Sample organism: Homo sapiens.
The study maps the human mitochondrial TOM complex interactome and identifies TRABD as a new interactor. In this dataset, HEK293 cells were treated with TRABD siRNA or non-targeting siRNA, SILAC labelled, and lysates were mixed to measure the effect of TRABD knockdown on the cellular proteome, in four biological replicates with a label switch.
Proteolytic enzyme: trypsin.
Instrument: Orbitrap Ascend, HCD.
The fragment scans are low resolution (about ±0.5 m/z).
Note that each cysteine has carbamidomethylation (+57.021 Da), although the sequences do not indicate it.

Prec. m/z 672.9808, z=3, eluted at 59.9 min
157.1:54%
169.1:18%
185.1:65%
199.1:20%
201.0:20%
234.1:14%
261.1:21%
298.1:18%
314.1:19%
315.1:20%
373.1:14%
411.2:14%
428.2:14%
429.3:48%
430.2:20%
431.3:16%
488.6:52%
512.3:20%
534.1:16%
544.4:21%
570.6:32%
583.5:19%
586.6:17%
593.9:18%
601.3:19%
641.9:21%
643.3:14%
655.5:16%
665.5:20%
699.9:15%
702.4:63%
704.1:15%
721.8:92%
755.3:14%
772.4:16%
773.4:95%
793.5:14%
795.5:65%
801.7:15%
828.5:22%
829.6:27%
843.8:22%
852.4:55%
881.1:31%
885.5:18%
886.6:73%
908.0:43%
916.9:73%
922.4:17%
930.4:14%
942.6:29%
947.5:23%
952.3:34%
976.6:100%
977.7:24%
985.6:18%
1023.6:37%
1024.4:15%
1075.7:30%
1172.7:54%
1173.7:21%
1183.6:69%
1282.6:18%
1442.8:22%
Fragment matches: [(298.1, "y2 +LR[Label:13C(6)15N(4)]"), (429.3, "y3 +M"), (544.4, "y4 +D"), (601.3, "y5 +G"), (702.4, "y6 +T"), (773.4, "y7 +A"), (886.6, "y8 +L"), (1023.6, "y9 +H"), (512.3, "y9^2+"), (1183.6, "y10 +C"), (1282.6, "y11 +V"), (641.9, "y11^2+"), (1442.8, "y12 +C"), (721.8, "y12^2+"), (795.5, "y13^2+ +F"), (852.4, "y14^2+ +N"), (952.3, "y16^2+ +AE"), (314.1, "b3 +LAE"), (428.2, "b4 +N"), (583.5, "y10-H2O^2+"), (699.9, "b12-H2O^2+"), (157.1, "a2"), (185.1, "y1 or b2"), (411.2, "b4-NH3 or y3-H2O"), (908.0, "b16-H2O^2+ or y15-H2O^2+"), (916.9, "y15^2+ or b16^2+")]
Putative peptide: LAENFCVCHLATGDMLR[Label:13C(6)15N(4)] - 0.99
Precursor error: -2.4 ppm; Share of listed intensity explained: 55%; Cleavages seen: 14 of 16; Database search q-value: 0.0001; From protein: Adenylate kinase 2, mitochondrial (AK2, P54819); Taxon: Homo sapiens; Measured neutral mass: 2015.921 Da; Order not shown by the fragments: A2-E3, L16-R17